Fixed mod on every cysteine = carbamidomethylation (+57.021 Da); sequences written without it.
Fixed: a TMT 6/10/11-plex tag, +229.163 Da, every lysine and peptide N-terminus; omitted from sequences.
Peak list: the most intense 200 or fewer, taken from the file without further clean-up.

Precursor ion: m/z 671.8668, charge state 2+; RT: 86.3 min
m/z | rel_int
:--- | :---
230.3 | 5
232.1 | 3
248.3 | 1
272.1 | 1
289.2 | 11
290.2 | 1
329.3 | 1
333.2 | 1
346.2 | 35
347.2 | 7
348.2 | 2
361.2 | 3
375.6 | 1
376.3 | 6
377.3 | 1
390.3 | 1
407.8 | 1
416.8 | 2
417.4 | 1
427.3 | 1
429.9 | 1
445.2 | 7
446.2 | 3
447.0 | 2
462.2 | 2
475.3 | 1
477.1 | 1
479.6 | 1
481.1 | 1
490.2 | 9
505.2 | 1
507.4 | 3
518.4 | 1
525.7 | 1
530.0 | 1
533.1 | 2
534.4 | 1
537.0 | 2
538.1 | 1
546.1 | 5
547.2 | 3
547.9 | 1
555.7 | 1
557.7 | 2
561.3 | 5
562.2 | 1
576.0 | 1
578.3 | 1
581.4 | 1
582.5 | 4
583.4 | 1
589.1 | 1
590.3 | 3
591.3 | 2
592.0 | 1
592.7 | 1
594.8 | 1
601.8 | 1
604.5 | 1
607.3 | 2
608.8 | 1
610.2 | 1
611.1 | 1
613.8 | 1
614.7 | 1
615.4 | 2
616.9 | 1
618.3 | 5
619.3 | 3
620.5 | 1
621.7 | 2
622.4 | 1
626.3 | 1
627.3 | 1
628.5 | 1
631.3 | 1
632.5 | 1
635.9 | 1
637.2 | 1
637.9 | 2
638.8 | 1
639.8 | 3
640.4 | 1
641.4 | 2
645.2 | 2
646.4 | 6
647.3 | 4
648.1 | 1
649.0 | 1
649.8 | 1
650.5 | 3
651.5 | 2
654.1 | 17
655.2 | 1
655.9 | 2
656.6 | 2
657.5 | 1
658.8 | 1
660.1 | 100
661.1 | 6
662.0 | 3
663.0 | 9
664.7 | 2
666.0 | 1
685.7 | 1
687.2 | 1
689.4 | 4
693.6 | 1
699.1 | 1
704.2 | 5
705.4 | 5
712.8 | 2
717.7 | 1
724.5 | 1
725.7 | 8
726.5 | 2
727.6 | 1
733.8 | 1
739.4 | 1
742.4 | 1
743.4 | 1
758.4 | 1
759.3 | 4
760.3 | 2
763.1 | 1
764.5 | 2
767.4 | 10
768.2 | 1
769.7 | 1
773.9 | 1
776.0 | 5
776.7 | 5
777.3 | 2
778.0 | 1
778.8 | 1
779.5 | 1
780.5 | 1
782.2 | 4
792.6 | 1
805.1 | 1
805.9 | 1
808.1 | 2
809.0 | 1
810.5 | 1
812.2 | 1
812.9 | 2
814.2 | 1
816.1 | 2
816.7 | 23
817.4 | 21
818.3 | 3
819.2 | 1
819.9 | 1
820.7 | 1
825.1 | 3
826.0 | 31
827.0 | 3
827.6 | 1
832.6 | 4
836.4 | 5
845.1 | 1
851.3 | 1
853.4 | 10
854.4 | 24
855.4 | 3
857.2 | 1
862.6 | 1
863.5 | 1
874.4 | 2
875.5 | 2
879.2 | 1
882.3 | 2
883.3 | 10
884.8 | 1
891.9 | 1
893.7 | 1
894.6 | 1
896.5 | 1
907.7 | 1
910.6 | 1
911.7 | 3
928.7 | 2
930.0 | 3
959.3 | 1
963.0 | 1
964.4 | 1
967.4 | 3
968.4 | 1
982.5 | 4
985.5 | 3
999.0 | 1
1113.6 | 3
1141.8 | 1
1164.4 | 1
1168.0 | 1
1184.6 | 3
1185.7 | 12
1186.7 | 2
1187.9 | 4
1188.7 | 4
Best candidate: MEAQFMK
Estimated probability: 90%
Alternative assignments: none in contention
Mods: only the fixed ones | Calculated monoisotopic mass: 1341.7191 Da | Explained intensity: 12% | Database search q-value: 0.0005 | Protein match: Dynein regulatory complex protein 1 (PAPYR_6946, A0ABQ8UGR8) | Residues: 165-171 | Taxon: Paratrimastix pyriformis | Order taken from the database: none
Peak identities:
- 654.1: y3
- 853.4: y5
- 663.0: precursor-18(2+)
- 490.2: b2
- 376.3: y1
- 561.3: b3
- 689.4: b4
- 982.5: y6
- 507.4: y2
- 967.4: b6
- 361.2: b1
- 462.2: a2
- 655.2: y3 13C
- 377.3: y1 13C
- 562.2: b3 13C
- 968.4: b6 13C

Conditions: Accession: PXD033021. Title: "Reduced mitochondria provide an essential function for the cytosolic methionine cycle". Sample origin: Paratrimastix pyriformis. Sample details: material: cells; tmt channels: differential centrifugation subcellular fractions (LOPIT). Digestion protease: trypsin. How were the spectra acquired? On Orbitrap Fusion, using CID. Fragment tolerance: 0.5 m/z.